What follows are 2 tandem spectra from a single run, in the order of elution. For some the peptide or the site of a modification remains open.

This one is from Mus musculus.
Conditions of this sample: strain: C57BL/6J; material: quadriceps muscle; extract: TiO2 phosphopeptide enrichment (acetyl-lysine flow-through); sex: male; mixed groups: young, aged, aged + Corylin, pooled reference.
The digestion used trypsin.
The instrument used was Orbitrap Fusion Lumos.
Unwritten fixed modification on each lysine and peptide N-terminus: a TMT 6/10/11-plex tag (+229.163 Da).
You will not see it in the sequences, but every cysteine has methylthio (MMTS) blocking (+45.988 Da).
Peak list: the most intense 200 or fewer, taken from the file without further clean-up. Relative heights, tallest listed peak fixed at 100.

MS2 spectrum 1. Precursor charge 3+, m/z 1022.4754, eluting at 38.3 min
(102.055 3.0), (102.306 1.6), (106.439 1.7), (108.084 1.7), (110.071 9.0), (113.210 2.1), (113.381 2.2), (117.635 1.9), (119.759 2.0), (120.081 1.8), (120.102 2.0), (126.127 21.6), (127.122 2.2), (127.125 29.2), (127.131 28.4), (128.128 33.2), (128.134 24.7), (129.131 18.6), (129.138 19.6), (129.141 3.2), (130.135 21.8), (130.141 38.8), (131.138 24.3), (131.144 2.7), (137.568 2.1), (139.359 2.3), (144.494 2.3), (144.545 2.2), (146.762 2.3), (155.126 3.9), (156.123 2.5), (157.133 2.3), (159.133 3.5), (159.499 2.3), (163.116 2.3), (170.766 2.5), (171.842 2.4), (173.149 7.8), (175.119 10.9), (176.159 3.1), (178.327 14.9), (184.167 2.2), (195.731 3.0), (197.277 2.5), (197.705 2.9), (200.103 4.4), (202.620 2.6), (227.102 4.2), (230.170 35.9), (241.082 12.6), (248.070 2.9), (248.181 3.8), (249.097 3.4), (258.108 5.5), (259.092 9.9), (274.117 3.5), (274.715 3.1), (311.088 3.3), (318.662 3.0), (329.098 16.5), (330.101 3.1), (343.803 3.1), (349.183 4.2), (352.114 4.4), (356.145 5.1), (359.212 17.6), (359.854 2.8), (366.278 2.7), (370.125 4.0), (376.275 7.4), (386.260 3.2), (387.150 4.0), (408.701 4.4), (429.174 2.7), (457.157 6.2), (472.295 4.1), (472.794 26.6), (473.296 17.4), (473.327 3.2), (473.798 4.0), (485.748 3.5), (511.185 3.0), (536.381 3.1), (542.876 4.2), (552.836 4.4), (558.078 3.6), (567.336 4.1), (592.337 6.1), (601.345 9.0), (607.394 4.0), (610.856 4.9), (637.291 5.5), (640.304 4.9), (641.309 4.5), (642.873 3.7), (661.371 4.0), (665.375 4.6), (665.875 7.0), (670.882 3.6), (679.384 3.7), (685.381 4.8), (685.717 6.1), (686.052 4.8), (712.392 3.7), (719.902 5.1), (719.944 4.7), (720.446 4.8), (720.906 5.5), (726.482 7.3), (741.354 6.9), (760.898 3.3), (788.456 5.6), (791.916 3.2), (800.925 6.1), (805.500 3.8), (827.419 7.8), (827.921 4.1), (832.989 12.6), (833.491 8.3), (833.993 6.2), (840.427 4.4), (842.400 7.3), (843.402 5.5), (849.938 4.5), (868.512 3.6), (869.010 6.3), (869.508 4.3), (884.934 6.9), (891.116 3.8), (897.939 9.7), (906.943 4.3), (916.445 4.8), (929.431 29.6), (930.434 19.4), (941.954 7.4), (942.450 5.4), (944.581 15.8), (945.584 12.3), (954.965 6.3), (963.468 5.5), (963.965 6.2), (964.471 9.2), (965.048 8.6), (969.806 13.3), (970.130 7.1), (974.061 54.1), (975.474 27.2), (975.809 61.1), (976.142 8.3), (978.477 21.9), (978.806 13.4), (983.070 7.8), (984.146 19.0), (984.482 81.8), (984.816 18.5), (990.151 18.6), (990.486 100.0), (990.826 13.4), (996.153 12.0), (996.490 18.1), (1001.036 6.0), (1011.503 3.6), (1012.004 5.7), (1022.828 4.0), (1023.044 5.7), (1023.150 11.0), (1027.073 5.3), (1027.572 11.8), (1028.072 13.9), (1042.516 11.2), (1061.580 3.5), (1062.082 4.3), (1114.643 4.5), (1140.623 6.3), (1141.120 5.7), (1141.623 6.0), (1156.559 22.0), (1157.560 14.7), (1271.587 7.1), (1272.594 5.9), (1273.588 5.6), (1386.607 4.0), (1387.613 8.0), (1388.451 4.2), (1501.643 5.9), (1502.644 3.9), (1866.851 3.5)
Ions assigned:
175.119 → y1 +R
349.183 → y3 +SS
640.304 → y6 +SGF
741.354 → y7 +T
842.400 → y8 +T
929.431 → y9 +S
1042.516 → y10 +I
1156.559 → y11 +N
1271.587 → y12 +D
1386.607 → y13 +D
1501.643 → y14 +D
359.212 → b1 +E
472.295 → b2 +I
944.581 → b4 +KD
472.794 → b4++
1114.643 → b6-H3PO4
601.345 → b7-H3PO4++
665.375 → b8-H3PO4++
963.468 → b13-H3PO4++
102.055 → immonium E
110.071 → immonium H
120.081 → immonium F
230.170 → tag ion
126.127 → reporter
127.122 → reporter
127.125 → reporter
127.131 → reporter
128.128 → reporter
128.134 → reporter
129.131 → reporter
129.138 → reporter
129.141 → reporter
130.135 → reporter
130.141 → reporter
131.138 → reporter
131.144 → reporter
473.296 → b4++ isotope
473.798 → b4++ 2nd isotope
665.875 → b8-H3PO4++ isotope
843.402 → y8 isotope
930.434 → y9 isotope
945.584 → b4 isotope
963.965 → b13-H3PO4++ isotope
964.471 → b13-H3PO4++ 2nd isotope
1157.560 → y11 isotope
1272.594 → y12 isotope
1273.588 → y12 2nd isotope
1502.644 → y14 isotope
Candidate peptides: {"EIKDS(+79.97)TSQHDDDNISTTSGFSSR": 0.40, "EIKDSTS(+79.97)QHDDDNISTTSGFSSR": 0.40, "EIKDST(+79.97)SQHDDDNISTTSGFSSR": 0.20}
Localization is not certain.

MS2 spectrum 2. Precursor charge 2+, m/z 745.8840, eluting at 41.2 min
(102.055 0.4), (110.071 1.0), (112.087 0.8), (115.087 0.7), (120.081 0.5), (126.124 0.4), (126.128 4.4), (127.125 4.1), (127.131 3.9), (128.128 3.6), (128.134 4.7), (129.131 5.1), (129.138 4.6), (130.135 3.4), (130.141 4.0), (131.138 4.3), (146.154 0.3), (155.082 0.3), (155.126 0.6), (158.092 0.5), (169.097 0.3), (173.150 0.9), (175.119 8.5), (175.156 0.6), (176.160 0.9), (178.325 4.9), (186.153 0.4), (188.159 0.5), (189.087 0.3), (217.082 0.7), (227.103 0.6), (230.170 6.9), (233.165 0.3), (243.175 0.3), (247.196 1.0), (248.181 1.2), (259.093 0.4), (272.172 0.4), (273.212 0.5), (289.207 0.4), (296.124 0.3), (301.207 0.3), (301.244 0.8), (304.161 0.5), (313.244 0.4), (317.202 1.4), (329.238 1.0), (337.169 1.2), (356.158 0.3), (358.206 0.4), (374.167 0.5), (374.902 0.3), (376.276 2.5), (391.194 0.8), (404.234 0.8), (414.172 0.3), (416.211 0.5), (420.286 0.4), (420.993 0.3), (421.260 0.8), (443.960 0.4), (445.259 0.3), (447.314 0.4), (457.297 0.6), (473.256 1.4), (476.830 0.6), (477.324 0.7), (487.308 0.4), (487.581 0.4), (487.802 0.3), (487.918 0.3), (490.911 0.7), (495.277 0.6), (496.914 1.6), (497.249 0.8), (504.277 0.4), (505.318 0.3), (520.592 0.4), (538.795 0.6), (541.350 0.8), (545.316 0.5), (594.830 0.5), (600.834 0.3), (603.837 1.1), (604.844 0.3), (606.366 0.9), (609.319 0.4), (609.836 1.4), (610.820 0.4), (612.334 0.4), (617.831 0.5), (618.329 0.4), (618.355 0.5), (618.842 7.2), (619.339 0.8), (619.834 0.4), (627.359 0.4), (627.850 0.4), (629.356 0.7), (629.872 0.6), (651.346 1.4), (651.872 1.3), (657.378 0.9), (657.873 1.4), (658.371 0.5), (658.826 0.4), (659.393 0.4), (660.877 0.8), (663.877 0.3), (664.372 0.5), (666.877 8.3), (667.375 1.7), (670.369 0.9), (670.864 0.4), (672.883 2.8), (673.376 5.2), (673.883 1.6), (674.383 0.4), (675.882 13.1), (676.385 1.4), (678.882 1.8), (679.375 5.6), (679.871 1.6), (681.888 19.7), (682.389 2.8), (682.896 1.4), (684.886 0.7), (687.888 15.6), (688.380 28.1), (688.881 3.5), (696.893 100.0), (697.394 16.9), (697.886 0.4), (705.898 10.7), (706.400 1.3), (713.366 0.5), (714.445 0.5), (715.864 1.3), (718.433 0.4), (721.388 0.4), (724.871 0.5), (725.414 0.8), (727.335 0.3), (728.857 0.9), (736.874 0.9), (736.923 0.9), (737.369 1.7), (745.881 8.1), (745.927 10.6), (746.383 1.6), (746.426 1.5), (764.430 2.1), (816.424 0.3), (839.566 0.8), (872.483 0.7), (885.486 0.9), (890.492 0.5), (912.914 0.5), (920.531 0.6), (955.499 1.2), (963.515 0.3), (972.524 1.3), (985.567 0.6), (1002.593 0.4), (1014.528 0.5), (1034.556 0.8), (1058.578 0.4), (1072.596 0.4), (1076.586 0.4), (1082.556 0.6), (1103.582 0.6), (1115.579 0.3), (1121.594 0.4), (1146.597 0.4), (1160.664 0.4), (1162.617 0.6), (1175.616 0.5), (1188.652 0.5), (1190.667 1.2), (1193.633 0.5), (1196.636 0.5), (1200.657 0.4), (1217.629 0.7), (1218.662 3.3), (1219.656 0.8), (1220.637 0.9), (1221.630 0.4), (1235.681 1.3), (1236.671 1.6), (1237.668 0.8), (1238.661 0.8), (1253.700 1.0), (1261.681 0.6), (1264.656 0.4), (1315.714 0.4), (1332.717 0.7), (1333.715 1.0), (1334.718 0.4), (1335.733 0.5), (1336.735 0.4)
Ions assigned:
175.119 → y1 +R
304.161 → y2 +E
391.194 → y3 +S
504.277 → y4 +L
651.346 → y5 +F
764.430 → y6 +I
920.531 → y7 +R
317.202 → b1 +S
727.335 → b4 +S(+79.97)SR
658.826 → b9++
158.092 → y1-NH3
374.167 → y3-NH3
495.277 → y8-H2O++
1076.586 → y9-H3PO4
538.795 → y9-H3PO4++
473.256 → b3-H3PO4
629.356 → b4-H3PO4
445.259 → b6-H3PO4++
1002.593 → b7-H3PO4
1082.556 → b7-H2O
545.316 → b8-H3PO4++
1218.662 → b9-H3PO4
609.836 → b9-H3PO4++
289.207 → a1
696.893 → precursor-H3PO4++
736.874 → precursor-H2O++
737.369 → precursor-NH3++
745.881 → precursor++
189.087 → internal SE-CO
217.082 → internal SE
102.055 → immonium E
112.087 → immonium R-NH3
120.081 → immonium F
230.170 → tag ion
126.124 → reporter
126.128 → reporter
127.125 → reporter
127.131 → reporter
128.128 → reporter
128.134 → reporter
129.131 → reporter
129.138 → reporter
130.135 → reporter
130.141 → reporter
131.138 → reporter
697.394 → precursor-H3PO4++ isotope
746.383 → precursor++ isotope
1219.656 → b9-H3PO4 isotope
Candidate peptides: {"SS(+79.97)SRIFLSER": 0.50, "SSS(+79.97)RIFLSER": 0.45}
Localization is not certain.
Probably co-isolated: VQAELDETK [z=2] - y1 376.276, b2 457.297, y2 477.324, y3 606.366, b4 657.378, y4 721.388, b6 885.486, y6 963.515, b7 1014.528, y7 1034.556, b8 1115.579, y8 1162.617